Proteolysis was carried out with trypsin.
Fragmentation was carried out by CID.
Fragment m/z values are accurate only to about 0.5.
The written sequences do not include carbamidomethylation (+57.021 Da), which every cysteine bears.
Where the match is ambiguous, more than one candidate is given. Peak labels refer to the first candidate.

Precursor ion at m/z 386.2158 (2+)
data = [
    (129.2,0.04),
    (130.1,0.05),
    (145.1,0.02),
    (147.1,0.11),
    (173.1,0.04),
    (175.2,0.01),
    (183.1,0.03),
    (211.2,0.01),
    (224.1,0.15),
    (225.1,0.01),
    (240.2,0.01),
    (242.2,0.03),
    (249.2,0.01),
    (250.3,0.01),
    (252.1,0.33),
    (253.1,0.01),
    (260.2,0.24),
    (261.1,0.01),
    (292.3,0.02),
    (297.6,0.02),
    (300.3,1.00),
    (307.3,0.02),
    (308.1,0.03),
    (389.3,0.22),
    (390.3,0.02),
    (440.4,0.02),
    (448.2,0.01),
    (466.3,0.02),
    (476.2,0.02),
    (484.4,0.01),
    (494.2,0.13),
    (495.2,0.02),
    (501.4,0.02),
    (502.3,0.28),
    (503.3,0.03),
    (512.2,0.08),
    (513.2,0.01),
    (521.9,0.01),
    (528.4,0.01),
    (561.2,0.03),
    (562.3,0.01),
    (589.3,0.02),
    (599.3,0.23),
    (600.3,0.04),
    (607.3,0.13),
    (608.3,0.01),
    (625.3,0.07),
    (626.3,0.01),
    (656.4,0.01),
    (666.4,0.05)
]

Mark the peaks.
mz,ion
130.1,y1-NH3
147.1,y1
173.1,b2
252.1,b3-H2O
260.2,y2
300.3,y5(2+)
389.3,y3
390.3,y3 M+1
494.2,b5-H2O
495.2,b5-H2O M+1
502.3,y4
503.3,y4 M+1
512.2,b5
513.2,b5 M+1
599.3,y5
600.3,y5 M+1
607.3,b6-H2O
608.3,b6-H2O M+1
625.3,b6
626.3,b6 M+1

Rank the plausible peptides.
DGPIELK - near certain, 99%